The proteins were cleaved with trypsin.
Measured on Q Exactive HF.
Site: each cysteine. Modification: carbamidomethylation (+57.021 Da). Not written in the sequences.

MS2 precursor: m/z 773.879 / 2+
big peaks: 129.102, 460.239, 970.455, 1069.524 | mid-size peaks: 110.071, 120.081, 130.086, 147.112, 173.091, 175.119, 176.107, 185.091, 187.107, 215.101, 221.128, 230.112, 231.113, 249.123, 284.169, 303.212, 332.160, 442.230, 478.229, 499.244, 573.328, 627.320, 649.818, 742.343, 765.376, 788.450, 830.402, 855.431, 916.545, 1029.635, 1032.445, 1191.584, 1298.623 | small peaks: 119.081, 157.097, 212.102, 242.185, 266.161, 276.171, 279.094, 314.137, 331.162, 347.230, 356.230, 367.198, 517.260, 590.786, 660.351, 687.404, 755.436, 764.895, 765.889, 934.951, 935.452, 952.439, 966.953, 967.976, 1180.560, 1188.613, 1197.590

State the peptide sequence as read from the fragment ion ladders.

The precursor's neutral mass is 1545.743 Da, given m/z 773.879 and charge 2+.

y series from the C-terminal end, starting value H2O + H+ (19.018):
y1 147.112: +128.094 = K
y2 284.169: +137.057 = H
y(n) 627.320: +343.151 = a stretch of undetermined residues
y(n) 742.343: +115.023 = D
y(n) 855.431: +113.088 = L/I
y(n) 970.455: +115.024 = D
y(n) 1069.524: +99.069 = V
y(n) 1197.590: +128.066 = Q
y(n) 1298.623: +101.033 = T
Interval from the last y ion to the full peptide (MH+): 248.13 = a gap (could be F + T, in either order)

The b series goes from the N-terminus, and its starting value is a proton (1.007):
b2 249.123: +248.116 = a gap (could be F + T, in either order)
b4 478.229: +229.106 = a gap (could be Q + T, in either order)

Partial sequence: <248.116>TQVDLD<343.151>HK. Each L may be isoleucine.

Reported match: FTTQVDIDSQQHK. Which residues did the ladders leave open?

FT weighs 248.116, for the gap of 248.116.
SQQ weighs 343.149, for the gap of 343.151.
Peptide mass: 1545.742 Da (calculated).

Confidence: 99%
Peak identities:
y1	147.112
y2	284.169
y5	627.320
y6	742.343
y7	855.431
y8	970.455
y9	1069.524
y10	1197.590
y11	1298.623
y11^2	649.818
b2	249.123
b4	478.229
y1-H2O	129.102
y1-NH3	130.086
y2-H2O	266.161
y8-H2O	952.439
y10-NH3	1180.560
y10-NH3^2	590.786
b2-H2O	231.113
b3-H2O	332.160
a2	221.128
internal-TTQ	331.162
imm H	110.071
imm F	120.081